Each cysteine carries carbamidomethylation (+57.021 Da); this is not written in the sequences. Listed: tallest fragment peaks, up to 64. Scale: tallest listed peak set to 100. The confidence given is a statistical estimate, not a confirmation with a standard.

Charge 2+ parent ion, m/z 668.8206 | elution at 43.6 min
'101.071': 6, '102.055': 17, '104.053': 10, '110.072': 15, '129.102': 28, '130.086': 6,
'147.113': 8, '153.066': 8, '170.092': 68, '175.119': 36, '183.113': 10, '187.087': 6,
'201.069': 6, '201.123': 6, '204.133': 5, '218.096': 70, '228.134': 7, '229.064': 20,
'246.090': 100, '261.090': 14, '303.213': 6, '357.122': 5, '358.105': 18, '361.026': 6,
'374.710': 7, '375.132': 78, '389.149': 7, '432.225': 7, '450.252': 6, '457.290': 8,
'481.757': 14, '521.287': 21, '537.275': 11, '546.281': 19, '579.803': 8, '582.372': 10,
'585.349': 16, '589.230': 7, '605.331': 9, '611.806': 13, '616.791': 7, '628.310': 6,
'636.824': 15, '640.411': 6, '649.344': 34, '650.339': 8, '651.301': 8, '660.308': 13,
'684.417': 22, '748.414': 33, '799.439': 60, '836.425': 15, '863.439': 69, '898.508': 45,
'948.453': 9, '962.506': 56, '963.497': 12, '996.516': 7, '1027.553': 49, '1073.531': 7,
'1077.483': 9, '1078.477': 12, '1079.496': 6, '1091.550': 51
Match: NMEVDVQAM[+15.9949]KR (very strong)
Matched intensity: 75%
Bonds covered: 9 of 10
Source protein: Sphingosine-1-phosphate lyase 1 (Sgpl1, Q8R0X7)
Protein positions: 264-274
Species: Mus musculus
Observed mass: 1335.627 Da
Labelled peaks: 175.12 y1 | 303.21 y2 | 450.25 y3 | 521.29 y4 | 649.34 y5 | 748.41 y6 | 374.71 y6++ | 863.44 y7 | 432.23 y7++ | 962.51 y8 | 481.76 y8++ | 1091.55 y9 | 546.28 y9++ | 246.09 b2 | 375.13 b3 | 589.23 b5 | 457.29 y4-CH4SO | 585.35 y5-CH4SO | 684.42 y6-CH4SO | 799.44 y7-CH4SO | 898.51 y8-CH4SO | 1027.55 y9-CH4SO | 1073.53 y9-H2O | 537.28 y9-H2O++ | 229.06 b2-NH3 | 357.12 b3-H2O | 358.11 b3-NH3 | 218.10 a2 | 636.82 precursor-CH4SO++ | 660.31 precursor-NH3++ | 228.13 VQ internal | 261.09 ME internal | 101.07 imm Q | 102.06 imm E | 104.05 imm M

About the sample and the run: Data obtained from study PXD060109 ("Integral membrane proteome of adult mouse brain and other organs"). The sample was prepared from Mus musculus. Experimental condition: genotype: wild type; material: intestine; extract: integral membrane fraction (carbonate-extracted); time: adult. Protease: trypsin.